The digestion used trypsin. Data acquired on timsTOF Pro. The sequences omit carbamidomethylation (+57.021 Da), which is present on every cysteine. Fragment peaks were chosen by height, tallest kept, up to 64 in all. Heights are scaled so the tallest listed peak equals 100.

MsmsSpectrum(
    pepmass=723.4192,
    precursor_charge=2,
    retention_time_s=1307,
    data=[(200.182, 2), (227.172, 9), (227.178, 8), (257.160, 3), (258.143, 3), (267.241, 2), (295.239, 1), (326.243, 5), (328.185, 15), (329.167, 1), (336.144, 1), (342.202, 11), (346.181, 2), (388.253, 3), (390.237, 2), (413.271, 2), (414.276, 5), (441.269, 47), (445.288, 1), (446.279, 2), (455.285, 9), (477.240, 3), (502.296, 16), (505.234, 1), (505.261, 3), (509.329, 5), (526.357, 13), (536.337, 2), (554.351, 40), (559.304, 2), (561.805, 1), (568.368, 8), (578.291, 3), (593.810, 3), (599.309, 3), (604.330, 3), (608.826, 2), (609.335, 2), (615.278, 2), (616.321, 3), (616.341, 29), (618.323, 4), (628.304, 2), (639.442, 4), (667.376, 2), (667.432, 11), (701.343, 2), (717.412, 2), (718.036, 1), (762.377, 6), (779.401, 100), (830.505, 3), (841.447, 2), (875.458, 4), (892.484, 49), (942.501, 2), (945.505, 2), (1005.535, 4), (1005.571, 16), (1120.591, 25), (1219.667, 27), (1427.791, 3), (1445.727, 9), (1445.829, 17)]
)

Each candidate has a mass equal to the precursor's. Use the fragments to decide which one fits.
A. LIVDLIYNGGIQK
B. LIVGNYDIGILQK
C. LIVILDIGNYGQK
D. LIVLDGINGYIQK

Candidate A, LIVDLIYNGGIQK. Matched b and y ions: 14 for A, 6 for B, 6 for C and 7 for D.

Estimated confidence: 99%
Labelled peaks:
388.253	y3 +IQK
502.296	y5 +GG
616.341	y6 +N
779.401	y7 +Y
892.484	y8 +I
1005.571	y9 +L
1120.591	y10 +D
1219.667	y11 +V
227.178	b2 +LI
326.243	b3 +V
441.269	b4 +D
554.351	b5 +L
667.432	b6 +I
830.505	b7 +Y
257.160	y2-H2O
258.143	y2-NH3
599.309	y6-NH3
762.377	y7-NH3
875.458	y8-NH3
536.337	b5-H2O
413.271	a4
526.357	a5
639.442	a6
1445.829	p
328.185	internal-IVD
342.202	internal-DLI
390.237	internal-LIY
505.261	internal-DLIY